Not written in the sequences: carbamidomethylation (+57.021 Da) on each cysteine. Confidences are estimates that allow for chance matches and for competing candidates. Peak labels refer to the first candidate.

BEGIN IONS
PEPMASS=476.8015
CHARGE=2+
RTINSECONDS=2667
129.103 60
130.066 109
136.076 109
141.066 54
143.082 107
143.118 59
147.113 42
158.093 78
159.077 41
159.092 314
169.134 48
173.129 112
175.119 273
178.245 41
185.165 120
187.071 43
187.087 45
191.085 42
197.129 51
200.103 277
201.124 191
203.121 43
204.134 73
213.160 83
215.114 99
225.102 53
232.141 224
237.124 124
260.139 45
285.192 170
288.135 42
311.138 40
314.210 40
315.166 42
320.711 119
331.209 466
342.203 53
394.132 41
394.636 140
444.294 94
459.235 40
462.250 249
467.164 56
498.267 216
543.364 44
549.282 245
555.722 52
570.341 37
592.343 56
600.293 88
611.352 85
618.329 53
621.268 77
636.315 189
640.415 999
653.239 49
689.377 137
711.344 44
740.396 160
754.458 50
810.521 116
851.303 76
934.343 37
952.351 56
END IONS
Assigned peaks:
m/z 175.119: y1+ +R
m/z 444.294: y4+ +VAV
m/z 543.364: y5+ +V
m/z 640.415: y6+ +P
m/z 320.711: y6++
m/z 810.521: y8+ +GL
m/z 143.082: b2+ +AA
m/z 200.103: b3+ +G
m/z 158.093: y1-NH3+
Call: AAGLPVVAVR (prob. 0.99)
Modifications: none | Precursor mass error: +2.0 ppm | Intensity explained: 28% | Backbone bonds with an ion: 6 of 9 | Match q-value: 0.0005
Probable co-eluting peptide: VLELPPER/2 at m/z 476.78, with b2+ 213.160, b3+ 342.203, y4+ 498.267, y5+ 611.352, y6+ 740.396

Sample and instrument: Biological source: Moorella thermoacetica ATCC 39073. Sample details: strain: ATCC 39073. The enzyme used for digestion was trypsin. Acquired on Orbitrap Fusion Lumos with HCD.